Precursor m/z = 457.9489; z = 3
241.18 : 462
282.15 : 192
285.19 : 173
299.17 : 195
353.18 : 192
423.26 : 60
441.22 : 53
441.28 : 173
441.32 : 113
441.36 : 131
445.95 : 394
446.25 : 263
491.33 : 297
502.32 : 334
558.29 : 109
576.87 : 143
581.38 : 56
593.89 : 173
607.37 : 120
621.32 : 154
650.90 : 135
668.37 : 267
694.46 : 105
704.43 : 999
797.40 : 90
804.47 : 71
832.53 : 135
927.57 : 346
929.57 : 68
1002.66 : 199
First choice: ANALGLKPLAYIK 0.99
Intensity explained: 32% | Bonds covered: 6 of 12 | Protein match: acetyl-CoA C-acetyltransferase (SAMN05444388_102140, A0A1M5IL64) | Location: 264-276 | Species: Flavobacterium johnsoniae | Measured neutral mass: 1370.825 Da
Explained peaks: 423.26 = y3, 607.37 = y5, 704.43 = y6, 832.53 = y7, 593.89 = y11^2, 650.90 = y12^2, 353.18 = b4-17, 299.17 = internal-NAL

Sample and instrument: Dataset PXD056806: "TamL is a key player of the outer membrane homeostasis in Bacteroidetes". Taxonomy: Flavobacterium johnsoniae. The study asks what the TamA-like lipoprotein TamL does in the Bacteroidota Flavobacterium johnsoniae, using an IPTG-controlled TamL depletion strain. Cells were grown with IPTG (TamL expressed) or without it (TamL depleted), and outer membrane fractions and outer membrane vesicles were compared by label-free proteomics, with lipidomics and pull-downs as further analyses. Recorded for this sample: medium: CYE medium. Proteins were digested with trypsin. The data come from timsTOF Pro.